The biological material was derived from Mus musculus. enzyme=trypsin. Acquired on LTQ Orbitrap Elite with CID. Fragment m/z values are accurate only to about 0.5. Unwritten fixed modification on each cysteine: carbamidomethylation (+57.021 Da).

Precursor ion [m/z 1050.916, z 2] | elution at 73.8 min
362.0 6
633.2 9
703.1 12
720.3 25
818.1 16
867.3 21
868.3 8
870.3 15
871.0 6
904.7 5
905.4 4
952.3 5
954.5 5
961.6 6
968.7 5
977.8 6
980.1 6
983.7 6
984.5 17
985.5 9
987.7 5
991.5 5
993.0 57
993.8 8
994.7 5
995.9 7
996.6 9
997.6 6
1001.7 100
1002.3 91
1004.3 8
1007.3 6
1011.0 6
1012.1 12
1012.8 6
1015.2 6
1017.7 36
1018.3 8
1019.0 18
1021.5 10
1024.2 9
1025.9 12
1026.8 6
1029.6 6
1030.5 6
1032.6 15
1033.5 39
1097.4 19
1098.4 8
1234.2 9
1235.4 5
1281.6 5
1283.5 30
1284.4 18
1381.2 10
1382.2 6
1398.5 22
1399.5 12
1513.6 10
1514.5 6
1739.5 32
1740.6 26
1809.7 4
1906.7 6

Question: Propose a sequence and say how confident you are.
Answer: GHS(+79.97)PEDDWTEFSSEEIR
Confidence in the match: 0.99

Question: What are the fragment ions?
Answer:
| m/z | ion |
|---|---|
| 362.0 | b3 |
| 633.2 | y5 |
| 703.1 | b6 |
| 720.3 | y6 |
| 818.1 | b7 |
| 867.3 | y7 |
| 868.3 | y7 iso1 |
| 870.3 | y14++ |
| 904.7 | y15-H3PO4++ |
| 996.6 | y8 |
| 997.6 | y8 iso1 |
| 1001.7 | precursor-H3PO4++ |
| 1004.3 | b8 |
| 1007.3 | b9-H3PO4 |
| 1097.4 | y9 |
| 1098.4 | y9 iso1 |
| 1234.2 | b10 |
| 1235.4 | b10 iso1 |
| 1283.5 | y10 |
| 1284.4 | y10 iso1 |
| 1398.5 | y11 |
| 1399.5 | y11 iso1 |
| 1513.6 | y12 |
| 1514.5 | y12 iso1 |
| 1739.5 | y14 |
| 1740.6 | y14 iso1 |
| 1906.7 | y15 |